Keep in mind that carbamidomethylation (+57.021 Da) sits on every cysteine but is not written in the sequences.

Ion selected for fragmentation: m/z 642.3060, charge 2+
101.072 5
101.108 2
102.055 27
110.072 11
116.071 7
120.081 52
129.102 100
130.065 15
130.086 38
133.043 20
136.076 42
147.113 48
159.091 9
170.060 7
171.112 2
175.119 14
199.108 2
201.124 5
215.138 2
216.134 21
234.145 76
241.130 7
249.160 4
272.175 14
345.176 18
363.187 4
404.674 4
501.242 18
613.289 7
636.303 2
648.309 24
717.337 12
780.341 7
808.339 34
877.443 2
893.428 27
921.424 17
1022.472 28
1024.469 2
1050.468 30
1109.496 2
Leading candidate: TRNEFCLESK, secure, 99%
Mods: only the fixed ones | Observed mass: 1282.597 Da | Termini: one end was not made by the enzyme | Order not fixed by the main ion series: T1-E4
Labelled peaks:
101.072 5 ?
101.108 2 Imm-K
102.055 27 Imm-E
110.072 11 ?
116.071 7 ?
120.081 52 Imm-F
129.102 100 y1-H2O
130.065 15 ?
130.086 38 y1-NH3
133.043 20 Imm-C(cam)
136.076 42 ?
147.113 48 y1
159.091 9 ?
170.060 7 ?
171.112 2 ?
175.119 14 ?
199.108 2 ?
201.124 5 ?
215.138 2 ?
216.134 21 y2-H2O
234.145 76 y2
241.130 7 b2-NH3
249.160 4 ?
272.175 14 ?
345.176 18 y3-H2O
363.187 4 y3
404.674 4 b6++
501.242 18 b4
613.289 7 ?
636.303 2 y5
648.309 24 b5
717.337 12 ?
780.341 7 a6
808.339 34 b6
877.443 2 ?
893.428 27 a7
921.424 17 b7
1022.472 28 a8
1024.469 2 ?
1050.468 30 b8
1109.496 2 ?

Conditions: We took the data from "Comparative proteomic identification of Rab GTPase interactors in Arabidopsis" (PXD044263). Taxonomy: Arabidopsis thaliana. Digestion protease: trypsin. Instrument: Q Exactive.